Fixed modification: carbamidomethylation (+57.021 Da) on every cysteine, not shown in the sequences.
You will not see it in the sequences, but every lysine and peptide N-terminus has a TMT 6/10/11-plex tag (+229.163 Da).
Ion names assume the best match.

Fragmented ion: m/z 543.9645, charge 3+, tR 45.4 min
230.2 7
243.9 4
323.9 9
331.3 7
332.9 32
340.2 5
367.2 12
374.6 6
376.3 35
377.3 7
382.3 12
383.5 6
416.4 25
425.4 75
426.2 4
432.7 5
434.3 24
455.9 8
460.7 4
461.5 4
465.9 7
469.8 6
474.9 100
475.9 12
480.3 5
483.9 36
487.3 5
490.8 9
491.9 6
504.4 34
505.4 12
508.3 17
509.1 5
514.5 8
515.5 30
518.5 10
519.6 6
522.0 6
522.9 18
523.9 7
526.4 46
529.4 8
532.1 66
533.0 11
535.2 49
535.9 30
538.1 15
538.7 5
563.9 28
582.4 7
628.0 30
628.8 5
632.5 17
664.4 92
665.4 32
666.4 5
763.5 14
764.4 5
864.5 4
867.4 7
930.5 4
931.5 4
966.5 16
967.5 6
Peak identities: 474.9: b7-H2O++, 664.4: y3+, 425.4: b6-H2O++, 483.9: b7++, 376.3: y1+, 504.4: y2+, 332.9: y3++, 665.4: y3+ M+1, 628.0: b9++, 563.9: b8++, 434.3: b6++, 632.5: y9++, 966.5: b7+, 538.1: precursor-H2O+++, 763.5: y4+, 382.3: y4++, 367.2: b1+, 505.4: y2+ M+1, 377.3: y1+ M+1, 867.4: b6+, 967.5: b7+ M+1, 432.7: y5++, 764.4: y4+ M+1, 340.2: b4++, 864.5: y5+
Shortlist:
- HPSQSTVCQK - very strong, 99%
Modified residues: only the fixed ones | Calculated monoisotopic mass: 1628.8710 Da | Backbone bonds with an ion: 7 of 9 | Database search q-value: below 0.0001 | Protein match: Ankyrin repeat domain-containing protein 11 (ANKRD11, Q6UB99) | Protein positions: 139-148

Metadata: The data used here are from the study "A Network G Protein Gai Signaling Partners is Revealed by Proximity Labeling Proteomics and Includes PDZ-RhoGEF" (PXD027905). The sample comes from Homo sapiens. Peptides were produced with trypsin as the protease. Acquisition details: instrument Orbitrap Fusion, fragmentation CID. Fragment m/z values are accurate only to about 0.5.